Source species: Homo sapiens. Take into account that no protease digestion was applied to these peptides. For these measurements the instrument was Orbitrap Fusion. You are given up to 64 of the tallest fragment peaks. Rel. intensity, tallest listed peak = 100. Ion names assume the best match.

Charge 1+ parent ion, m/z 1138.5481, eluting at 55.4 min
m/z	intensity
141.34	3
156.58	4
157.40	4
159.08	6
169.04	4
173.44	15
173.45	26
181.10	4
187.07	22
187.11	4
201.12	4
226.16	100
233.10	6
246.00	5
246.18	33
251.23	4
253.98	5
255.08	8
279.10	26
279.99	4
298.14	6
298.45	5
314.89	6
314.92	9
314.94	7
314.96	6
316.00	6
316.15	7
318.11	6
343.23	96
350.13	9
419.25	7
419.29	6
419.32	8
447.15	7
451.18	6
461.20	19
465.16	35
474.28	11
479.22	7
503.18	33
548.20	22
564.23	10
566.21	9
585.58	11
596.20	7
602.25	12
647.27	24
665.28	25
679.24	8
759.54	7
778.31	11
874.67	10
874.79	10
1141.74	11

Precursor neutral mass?
It is 1137.541 Da, since (m/z − 1.00728) × 1 gives that value.

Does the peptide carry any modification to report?
The answer is no.

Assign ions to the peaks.
m/z 246.18: y2
m/z 343.23: y3
m/z 474.28: y4
m/z 187.07: b2
m/z 350.13: b3
m/z 465.16: b4
m/z 564.23: b5
m/z 665.28: b6
m/z 647.27: b6-H2O
m/z 778.31: b7-H2O
m/z 159.08: a2
m/z 298.14: internal DVT-H2O
m/z 316.15: internal DVT

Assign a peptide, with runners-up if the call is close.
1. GEYDVTMPKV: 99%

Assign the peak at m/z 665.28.
The m/z 665.28 peak is b6, meaning the first 6 residues (GEYDVT), charge 1+.

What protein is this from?
Neuroblast differentiation-associated protein AHNAK (AHNAK, Q09666), residues 834 to 843.